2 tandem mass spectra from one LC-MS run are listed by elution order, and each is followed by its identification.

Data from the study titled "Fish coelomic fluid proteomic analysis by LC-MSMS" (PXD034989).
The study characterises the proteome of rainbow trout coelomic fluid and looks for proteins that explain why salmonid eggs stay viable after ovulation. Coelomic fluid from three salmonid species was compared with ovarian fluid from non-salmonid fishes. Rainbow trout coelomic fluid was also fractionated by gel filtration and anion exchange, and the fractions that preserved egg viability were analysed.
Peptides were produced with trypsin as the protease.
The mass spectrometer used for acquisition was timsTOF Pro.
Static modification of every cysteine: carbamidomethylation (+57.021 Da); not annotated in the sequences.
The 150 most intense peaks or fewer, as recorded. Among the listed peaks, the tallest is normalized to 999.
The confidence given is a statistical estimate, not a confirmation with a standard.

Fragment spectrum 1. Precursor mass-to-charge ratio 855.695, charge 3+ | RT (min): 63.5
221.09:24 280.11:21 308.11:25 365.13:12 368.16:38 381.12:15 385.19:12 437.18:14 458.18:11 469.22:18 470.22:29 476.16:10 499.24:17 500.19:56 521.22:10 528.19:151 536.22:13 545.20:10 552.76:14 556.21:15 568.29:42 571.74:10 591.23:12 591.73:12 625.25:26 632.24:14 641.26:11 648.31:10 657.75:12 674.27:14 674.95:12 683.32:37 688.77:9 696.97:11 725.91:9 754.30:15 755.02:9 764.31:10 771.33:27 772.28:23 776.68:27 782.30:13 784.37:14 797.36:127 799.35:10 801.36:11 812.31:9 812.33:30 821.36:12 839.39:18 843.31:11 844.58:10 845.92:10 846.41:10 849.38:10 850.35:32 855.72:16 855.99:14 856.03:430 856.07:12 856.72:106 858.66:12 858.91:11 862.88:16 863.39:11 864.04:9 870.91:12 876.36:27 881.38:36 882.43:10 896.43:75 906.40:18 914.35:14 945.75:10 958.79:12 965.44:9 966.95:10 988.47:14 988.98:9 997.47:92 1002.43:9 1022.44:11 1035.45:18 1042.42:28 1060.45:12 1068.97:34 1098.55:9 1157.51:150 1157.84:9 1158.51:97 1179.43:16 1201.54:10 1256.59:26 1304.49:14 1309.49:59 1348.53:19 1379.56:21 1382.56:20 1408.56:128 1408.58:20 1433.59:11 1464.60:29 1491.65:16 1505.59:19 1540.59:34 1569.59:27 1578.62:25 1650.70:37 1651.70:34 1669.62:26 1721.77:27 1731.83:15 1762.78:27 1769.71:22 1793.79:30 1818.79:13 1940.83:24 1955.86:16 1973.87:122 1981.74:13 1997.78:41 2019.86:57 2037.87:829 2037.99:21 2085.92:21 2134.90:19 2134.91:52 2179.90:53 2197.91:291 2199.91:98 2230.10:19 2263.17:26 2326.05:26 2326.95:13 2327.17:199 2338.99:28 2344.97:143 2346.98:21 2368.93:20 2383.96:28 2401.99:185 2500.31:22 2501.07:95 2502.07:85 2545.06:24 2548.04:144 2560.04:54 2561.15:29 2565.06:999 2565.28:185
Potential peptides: {"YGFCPM[Oxidation]AAHEEVCTVNDVMYR": "99%"}
Backbone bonds with an ion: 16 of 20
Peak assignments:
y3	469.22
y4	568.29
y5	683.32
y6	797.36
y7	896.43
y8	997.47
y8^2+	499.24
y9	1157.51
y10	1256.59
y15	1793.79
y16	1940.83
y17	2037.87
y18	2197.91
y19	2344.97
y20	2401.99
b2	221.09
b3	368.16
b4	528.19
b5	625.25
b6	772.28
b7	843.31
b8	914.35
b11	1309.49
b12	1408.56
b17	1997.78
y17-64	1973.87
y17-18	2019.86
y18-18	2179.90
y19-18	2326.95
b8-64	850.35
a4	500.19
precursor	2565.06
FC internal	308.11
GFC internal	365.13
CPM[Oxidation]A internal	476.16
y9 iso1	1158.51

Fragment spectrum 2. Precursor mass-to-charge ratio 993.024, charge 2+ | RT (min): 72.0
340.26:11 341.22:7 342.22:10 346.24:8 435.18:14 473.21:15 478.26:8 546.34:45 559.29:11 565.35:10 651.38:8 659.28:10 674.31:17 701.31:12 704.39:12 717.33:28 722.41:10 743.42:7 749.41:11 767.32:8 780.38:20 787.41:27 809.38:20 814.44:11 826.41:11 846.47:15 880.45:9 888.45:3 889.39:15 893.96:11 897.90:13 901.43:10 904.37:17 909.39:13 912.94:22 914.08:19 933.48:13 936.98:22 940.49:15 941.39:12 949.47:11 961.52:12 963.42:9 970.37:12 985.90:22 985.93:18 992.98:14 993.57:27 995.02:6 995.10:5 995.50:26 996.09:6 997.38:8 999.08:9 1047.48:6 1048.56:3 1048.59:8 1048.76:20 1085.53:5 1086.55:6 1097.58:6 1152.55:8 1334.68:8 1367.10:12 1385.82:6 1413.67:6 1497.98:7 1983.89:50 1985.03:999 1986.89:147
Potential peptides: {"IILSHSATDFLLDAM[Oxidation]PPK": "90%"}
Backbone bonds with an ion: 8 of 17
Peak assignments:
y3	341.22
y5	559.29
y6	674.31
y7	787.41
y12	1334.68
b3	340.26
b6	651.38
b7	722.41
b14^2+	749.41
b5-18	546.34